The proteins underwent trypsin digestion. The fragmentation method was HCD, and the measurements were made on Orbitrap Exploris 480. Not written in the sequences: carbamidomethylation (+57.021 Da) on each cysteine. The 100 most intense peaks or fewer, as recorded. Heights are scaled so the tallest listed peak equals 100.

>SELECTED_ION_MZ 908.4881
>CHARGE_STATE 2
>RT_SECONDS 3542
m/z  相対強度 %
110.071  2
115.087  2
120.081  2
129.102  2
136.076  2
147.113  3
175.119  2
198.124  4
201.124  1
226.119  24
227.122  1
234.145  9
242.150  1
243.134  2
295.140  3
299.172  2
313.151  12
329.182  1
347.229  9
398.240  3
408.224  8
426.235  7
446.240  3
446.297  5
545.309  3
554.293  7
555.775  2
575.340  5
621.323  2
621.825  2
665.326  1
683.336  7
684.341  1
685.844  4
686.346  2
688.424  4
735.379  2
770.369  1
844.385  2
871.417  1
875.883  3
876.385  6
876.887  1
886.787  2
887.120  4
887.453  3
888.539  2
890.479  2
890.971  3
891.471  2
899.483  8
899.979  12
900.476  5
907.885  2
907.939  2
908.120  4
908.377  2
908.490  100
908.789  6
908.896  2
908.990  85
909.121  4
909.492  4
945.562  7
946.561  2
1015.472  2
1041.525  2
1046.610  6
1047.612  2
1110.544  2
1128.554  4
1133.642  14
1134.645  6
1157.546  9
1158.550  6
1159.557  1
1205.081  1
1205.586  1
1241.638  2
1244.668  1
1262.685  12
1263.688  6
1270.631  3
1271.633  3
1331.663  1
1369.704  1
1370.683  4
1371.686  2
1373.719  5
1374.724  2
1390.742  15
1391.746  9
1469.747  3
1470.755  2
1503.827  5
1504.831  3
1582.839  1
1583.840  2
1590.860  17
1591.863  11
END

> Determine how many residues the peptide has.
17 residues in total.

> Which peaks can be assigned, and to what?
147.113 is y1 +K; 234.145 is y2 +S; 347.229 is y3 +L; 446.297 is y4 +V; 575.340 is y5 +E; 688.424 is y6 +I; 888.539 is y8 +SI; 945.562 is y9 +G; 1046.610 is y10 +T; 1133.642 is y11 +S; 1262.685 is y12 +E; 1390.742 is y13 +Q; 1503.827 is y14 +I; 1590.860 is y15 +S; 226.119 is b2 +PQ; 313.151 is b3 +S; 426.235 is b4 +I; 554.293 is b5 +Q; 683.336 is b6 +E; 770.369 is b7 +S; 871.417 is b8 +T; 1015.472 is b10 +GS; 1128.554 is b11 +I; 1241.638 is b12 +I; 1370.683 is b13 +E; 1469.747 is b14 +V; 1582.839 is b15 +L; 129.102 is y1-H2O; 1244.668 is y12-H2O; 1373.719 is y13-NH3; 295.140 is b3-H2O; 408.224 is b4-H2O; 665.326 is b6-H2O; 1110.544 is b11-H2O; 198.124 is a2; 398.240 is a4; 899.483 is precursor-H2O²⁺; 899.979 is precursor-NH3²⁺; 908.490 is precursor²⁺; 201.124 is SI internal; 242.150 is IQ internal; 243.134 is IE internal; 329.182 is QSI internal; 227.122 is b2 isotope; 684.341 is b6 isotope; 900.476 is precursor-NH3²⁺ isotope; 908.990 is precursor²⁺ isotope; 909.492 is precursor²⁺ 2nd isotope; 946.561 is y9 isotope; 1047.612 is y10 isotope; 1134.645 is y11 isotope; 1263.688 is y12 isotope; 1371.686 is b13 isotope; 1374.724 is y13-NH3 isotope; 1391.746 is y13 isotope; 1470.755 is b14 isotope; 1504.831 is y14 isotope; 1583.840 is b15 isotope; 1591.863 is y15 isotope

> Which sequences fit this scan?
PQSIQESTGSIIEVLSK
Match confidence: secure

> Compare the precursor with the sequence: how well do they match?
Calculated m/z 908.4886 implies an error of -0.5 ppm.

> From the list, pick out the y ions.
y1, y2, y3, y4, y5, y6, y8, y9, y10, y11, y12, y13, y14 and y15.

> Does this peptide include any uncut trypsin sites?
Missed sites: 0.

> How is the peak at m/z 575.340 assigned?
You are looking at y5 at m/z 575.340, which corresponds to the last 5 residues (EVLSK), charge 1+.